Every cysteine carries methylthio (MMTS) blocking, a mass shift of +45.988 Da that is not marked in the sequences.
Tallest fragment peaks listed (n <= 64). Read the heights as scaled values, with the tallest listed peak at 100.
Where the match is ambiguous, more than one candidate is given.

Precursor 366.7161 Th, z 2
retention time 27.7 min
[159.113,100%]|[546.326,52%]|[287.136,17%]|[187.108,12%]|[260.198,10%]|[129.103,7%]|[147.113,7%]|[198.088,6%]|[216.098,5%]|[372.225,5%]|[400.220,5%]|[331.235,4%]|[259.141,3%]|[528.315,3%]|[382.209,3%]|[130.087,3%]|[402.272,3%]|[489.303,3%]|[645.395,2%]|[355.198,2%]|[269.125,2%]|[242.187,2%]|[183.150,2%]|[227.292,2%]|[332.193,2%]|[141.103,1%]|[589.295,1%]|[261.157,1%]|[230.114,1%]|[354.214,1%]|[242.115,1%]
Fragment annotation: 147.113 = y1 +K | 260.198 = y2 +L | 331.235 = y3 +A | 402.272 = y4 +A | 489.303 = y5 +S | 546.326 = y6 +G | 645.395 = y7 +V | 187.108 = b2 +SV | 129.103 = y1-H2O | 130.087 = y1-NH3 | 242.187 = y2-H2O | 528.315 = y6-H2O | 159.113 = a2 | 198.088 = int(GSA-H2O) | 216.098 = int(GSA) | 230.114 = int(SAA) | 287.136 = int(GSAA)
Candidates, best first: {"SVGSAALK": "99%"}
Modified residues: none
Molecular formula: C31H57N9O11
Theoretical neutral mass: 731.4178 Da
Mass error: -0.1 ppm
Explained intensity: 89%
Cleavages seen: 7 of 7
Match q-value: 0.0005

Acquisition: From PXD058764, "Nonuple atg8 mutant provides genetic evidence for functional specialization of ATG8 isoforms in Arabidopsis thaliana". The origin of the sample is Arabidopsis thaliana. Sample details: strain: Col-0; material: seedlings, 7-day-old; extract: streptavidin pull-down of biotinylated proteins, on-bead trypsin digest. The enzyme used for digestion was trypsin. MS2 spectra: HCD, acquired on Orbitrap Exploris 480.